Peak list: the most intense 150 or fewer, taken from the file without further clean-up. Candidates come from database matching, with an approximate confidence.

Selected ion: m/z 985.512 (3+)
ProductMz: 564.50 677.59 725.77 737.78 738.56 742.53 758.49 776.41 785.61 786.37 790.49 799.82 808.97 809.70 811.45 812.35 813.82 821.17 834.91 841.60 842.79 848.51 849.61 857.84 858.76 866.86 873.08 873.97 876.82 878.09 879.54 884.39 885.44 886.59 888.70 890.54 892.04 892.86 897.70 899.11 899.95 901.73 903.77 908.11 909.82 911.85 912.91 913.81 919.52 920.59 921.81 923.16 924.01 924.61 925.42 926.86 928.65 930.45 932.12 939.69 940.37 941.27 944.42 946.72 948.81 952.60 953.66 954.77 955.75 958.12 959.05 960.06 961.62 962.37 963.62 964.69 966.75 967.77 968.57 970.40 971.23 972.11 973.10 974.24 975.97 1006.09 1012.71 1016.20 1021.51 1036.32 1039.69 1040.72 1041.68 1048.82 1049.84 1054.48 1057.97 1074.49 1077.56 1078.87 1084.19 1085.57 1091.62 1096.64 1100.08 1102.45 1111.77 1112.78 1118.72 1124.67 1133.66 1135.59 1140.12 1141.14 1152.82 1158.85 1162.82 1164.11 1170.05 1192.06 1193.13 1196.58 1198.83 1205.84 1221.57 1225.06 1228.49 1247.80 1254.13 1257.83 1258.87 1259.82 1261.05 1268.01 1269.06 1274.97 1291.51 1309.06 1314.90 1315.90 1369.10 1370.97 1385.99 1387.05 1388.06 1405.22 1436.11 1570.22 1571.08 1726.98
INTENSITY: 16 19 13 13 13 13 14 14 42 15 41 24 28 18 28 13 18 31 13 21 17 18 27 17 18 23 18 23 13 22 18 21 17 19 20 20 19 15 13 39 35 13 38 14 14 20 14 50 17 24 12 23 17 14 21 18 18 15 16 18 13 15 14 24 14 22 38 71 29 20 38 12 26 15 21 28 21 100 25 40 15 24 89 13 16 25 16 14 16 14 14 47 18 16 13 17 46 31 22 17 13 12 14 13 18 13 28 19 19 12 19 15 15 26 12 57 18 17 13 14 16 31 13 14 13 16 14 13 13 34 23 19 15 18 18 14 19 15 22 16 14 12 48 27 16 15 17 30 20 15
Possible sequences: {"AEVGNEAAVLGFVGAPFTLASYIIEGGSSK": 0.90}
Mods: none
Elemental formula: C134H208N32O43
Matched intensity: 29%
Interpreted peaks: 564.50 is y6, 677.59 is y7, 742.53 is b8, 785.61 is y15 2+, 790.49 is y8, 821.17 is y16 2+, 841.60 is b9, 849.61 is y17 2+, 899.11 is y18 2+, 913.81 is b19-H2O 2+, 953.66 is y9, 954.77 is b10, 955.75 is b10 13C, 1040.72 is y10, 1041.68 is y10 13C, 1057.97 is y21 2+, 1074.49 is b22-H2O 2+, 1111.77 is y11, 1112.78 is y11 13C, 1158.85 is b12, 1196.58 is b24 2+, 1257.83 is b13, 1258.87 is b13 13C, 1314.90 is b14, 1315.90 is b14 13C, 1385.99 is b15, 1387.05 is b15 13C, 1570.22 is y15, 1571.08 is y15 13C

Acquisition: This sample is of Selaginella moellendorffii origin. The protein sample was treated with trypsin for digestion. The instrument was Orbitrap Fusion Lumos. Fragment masses are of low resolution, good to about 0.5 m/z.